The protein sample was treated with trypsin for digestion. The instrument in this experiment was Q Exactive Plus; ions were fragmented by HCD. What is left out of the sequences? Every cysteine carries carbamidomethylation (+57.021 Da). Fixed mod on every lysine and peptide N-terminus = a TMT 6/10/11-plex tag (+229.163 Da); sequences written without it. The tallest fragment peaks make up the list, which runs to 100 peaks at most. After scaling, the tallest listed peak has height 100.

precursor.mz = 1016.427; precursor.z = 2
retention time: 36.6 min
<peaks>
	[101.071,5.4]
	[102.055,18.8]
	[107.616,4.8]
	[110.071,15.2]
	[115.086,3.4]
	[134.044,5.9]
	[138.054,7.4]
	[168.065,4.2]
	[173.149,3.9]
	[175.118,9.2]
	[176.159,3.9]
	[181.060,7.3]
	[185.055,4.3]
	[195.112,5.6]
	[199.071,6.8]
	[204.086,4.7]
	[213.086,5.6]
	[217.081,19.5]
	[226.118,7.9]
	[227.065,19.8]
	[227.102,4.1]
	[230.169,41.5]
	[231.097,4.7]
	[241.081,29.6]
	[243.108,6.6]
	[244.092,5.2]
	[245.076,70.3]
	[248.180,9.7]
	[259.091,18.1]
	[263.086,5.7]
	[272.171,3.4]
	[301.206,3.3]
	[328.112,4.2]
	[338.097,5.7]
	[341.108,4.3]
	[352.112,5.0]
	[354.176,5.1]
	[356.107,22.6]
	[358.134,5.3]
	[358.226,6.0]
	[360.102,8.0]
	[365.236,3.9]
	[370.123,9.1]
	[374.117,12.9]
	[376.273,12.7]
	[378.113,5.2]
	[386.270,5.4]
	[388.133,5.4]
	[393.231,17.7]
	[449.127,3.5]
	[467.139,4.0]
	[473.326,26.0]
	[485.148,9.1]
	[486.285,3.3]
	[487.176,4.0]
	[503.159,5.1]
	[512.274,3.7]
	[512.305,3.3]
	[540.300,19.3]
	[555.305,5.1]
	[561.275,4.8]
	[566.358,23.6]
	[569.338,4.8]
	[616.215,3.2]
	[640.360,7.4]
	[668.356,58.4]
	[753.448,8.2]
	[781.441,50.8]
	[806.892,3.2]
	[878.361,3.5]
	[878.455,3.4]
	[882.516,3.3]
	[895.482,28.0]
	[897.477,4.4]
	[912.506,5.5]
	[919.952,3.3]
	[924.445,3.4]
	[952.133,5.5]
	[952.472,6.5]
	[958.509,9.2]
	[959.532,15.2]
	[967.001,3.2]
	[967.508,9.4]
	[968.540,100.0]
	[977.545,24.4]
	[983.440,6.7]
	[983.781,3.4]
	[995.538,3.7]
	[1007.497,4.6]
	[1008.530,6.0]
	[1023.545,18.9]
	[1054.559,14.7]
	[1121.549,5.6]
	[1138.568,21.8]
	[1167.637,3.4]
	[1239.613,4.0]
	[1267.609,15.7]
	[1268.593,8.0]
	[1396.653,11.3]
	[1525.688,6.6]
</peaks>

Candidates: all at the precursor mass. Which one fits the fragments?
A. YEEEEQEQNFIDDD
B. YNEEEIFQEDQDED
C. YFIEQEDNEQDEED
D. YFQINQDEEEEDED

D, YFQINQDEEEEDED.

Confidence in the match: firm
Ions assigned:
245.076	y2-H2O
668.356	b3
781.441	b4
230.169	cleaved tag
895.482	b5
356.107	DEE-H2O internal
1138.568	b7
540.300	b2
1023.545	b6
102.055	immonium E
393.231	b1
1267.609	b8
374.117	DEE internal
1396.653	b9
370.123	EEE-H2O internal
753.448	a4
360.102	y3-H2O
640.360	a3
1525.688	b10
134.044	y1
263.086	y2
1121.549	b7-NH3
388.133	EEE internal
101.071	immonium Q
358.134	NQD internal
378.113	y3
503.159	DEEE internal
1239.613	a8
487.176	NQDE internal
365.236	a1
878.455	b5-NH3
512.305	a2